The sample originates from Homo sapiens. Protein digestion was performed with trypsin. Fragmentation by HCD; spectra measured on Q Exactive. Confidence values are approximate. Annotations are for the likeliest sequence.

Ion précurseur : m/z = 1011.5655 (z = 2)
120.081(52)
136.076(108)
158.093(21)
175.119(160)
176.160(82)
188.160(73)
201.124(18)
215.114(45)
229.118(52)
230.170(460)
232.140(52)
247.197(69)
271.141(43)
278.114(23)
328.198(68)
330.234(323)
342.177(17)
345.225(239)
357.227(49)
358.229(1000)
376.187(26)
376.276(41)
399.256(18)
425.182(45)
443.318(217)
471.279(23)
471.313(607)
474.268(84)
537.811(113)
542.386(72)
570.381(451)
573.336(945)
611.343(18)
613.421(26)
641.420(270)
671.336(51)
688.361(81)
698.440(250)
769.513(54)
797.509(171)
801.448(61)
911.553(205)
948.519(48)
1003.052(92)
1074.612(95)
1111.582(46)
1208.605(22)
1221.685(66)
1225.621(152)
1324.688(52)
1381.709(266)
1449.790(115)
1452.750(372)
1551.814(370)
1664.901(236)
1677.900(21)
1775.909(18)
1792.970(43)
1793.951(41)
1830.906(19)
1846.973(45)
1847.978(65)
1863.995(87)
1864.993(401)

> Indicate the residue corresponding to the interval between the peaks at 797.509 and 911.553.
The gap amounts to 114.044; the matching residue is asparagine (N) at residue mass 114.043.

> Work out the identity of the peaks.
y1+ +R at 175.119; y2+ +G at 232.140; y3+ +L at 345.225; y4+ +E at 474.268; y5+ +V at 573.336; y6+ +D at 688.361; y7+ +L at 801.448; y8+ +F at 948.519; y9+ +Y at 1111.582; y10+ +N at 1225.621; y11+ +V at 1324.688; y12+ +G at 1381.709; y13+ +A at 1452.750; y14+ +V at 1551.814; y15+ +I at 1664.901; b1+ +(+229.16)-Q at 358.229; b2+ +I at 471.313; b3+ +V at 570.381; b4+ +A at 641.420; b5+ +G at 698.440; b6+ +V at 797.509; b7+ +N at 911.553; b8+ +Y at 1074.612; b9+ +F at 1221.685; b11+ +LD at 1449.790; b13+ +VE at 1677.900; y1-NH3+ at 158.093; y2-NH3+ at 215.114; y3-NH3+ at 328.198; y6-NH3+ at 671.336; y10-NH3+ at 1208.605; a1+ at 330.234; a2+ at 443.318; a3+ at 542.386; a4+ at 613.421; a6+ at 769.513; prec-NH3++ at 1003.052; internal LD-CO at 201.124; internal LD at 229.118; internal GVN at 271.141; internal NY at 278.114; internal AGVN at 342.177; internal FLD at 376.187; internal NYF at 425.182; imm. F at 120.081; imm. Y at 136.076; intact tag at 230.170

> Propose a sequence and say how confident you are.
(+229.16)-QIVAGVNYFLDVELGR
Confidence in the match: high

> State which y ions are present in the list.
y1, y2, y3, y4, y5, y6, y7, y8, y9, y10, y11, y12, y13, y14 and y15.

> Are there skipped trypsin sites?
No.

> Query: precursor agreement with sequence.
m/z calculated: 1011.5647. Resulting error: +0.8 ppm.

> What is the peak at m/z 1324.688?
The peak at m/z 1324.688 belongs to y11+, i.e. the last 11 residues (VNYFLDVELGR), charge 1+.